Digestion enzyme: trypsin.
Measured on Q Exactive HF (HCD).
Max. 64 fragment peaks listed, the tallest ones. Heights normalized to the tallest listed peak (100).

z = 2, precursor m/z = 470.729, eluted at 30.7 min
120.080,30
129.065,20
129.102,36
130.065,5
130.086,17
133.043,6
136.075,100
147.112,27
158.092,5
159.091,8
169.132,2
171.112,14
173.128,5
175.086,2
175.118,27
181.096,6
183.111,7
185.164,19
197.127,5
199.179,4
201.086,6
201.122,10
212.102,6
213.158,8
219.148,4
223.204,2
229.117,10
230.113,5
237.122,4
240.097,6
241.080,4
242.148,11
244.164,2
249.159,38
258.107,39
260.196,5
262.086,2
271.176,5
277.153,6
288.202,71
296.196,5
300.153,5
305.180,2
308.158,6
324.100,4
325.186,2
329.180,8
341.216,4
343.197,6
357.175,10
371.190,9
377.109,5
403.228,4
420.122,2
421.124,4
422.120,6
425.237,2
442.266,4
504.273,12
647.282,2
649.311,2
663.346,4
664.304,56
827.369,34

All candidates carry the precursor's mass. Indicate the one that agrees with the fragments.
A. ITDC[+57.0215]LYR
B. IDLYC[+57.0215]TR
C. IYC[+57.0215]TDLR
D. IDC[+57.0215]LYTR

IYC[+57.0215]TDLR, listed as C. Matched fragment ions of the b and y series: 2 for A, 3 for B, 7 for C and 3 for D.

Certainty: confident
Annotated peaks:
  175.118 y(1)
  288.202 y(2)
  403.228 y(3)
  504.273 y(4)
  664.304 y(5)
  827.369 y(6)
  277.153 b(2)
  158.092 y(1)-NH3
  271.176 y(2)-NH3
  647.282 y(5)-NH3
  249.159 a(2)
  201.122 internal DL-CO
  229.117 internal DL
  262.086 internal C[+57.0215]T
  324.100 internal YC[+57.0215]
  377.109 internal C[+57.0215]TD
  133.043 imm(C(cam))
  136.075 imm(Y)